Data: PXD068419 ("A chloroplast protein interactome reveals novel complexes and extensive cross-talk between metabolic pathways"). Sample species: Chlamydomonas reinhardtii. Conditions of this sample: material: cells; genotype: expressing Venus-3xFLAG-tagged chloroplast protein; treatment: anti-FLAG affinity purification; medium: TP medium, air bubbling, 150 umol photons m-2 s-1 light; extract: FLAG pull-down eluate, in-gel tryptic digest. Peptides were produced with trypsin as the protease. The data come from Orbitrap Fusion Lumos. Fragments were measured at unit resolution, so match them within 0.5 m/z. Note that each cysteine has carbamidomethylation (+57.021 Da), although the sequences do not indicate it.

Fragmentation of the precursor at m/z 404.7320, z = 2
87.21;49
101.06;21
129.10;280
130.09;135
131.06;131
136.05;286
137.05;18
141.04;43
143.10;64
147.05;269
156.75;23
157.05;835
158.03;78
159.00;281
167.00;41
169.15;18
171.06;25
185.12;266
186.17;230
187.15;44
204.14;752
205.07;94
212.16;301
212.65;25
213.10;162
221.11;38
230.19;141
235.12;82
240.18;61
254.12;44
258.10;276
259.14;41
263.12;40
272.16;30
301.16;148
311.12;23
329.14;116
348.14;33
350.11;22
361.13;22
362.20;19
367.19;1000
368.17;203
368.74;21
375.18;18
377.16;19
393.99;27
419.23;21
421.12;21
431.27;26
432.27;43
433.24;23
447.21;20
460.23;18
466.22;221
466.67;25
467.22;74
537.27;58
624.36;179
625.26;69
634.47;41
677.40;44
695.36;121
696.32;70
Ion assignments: y1 at 147.05, y2 at 204.14, y3 at 367.19, y4 at 466.22, y5 at 537.27, y6 at 624.36, y7 at 695.36, y7++ at 348.14, b2 at 185.12, b3 at 272.16, y1-H2O at 129.10, y7-H2O at 677.40, b3-H2O at 254.12, a2 at 157.05, immonium Y at 136.05, y3 isotope at 368.17, y6 isotope at 625.26, y7 isotope at 696.32
Proposed sequence: LASAVYGK (secure, 99%)
Mods: none | Elemental formula: C37H61N9O11 | Calculated monoisotopic mass: 807.4491 Da | Intensity explained: 60% | Bond coverage: 7 of 7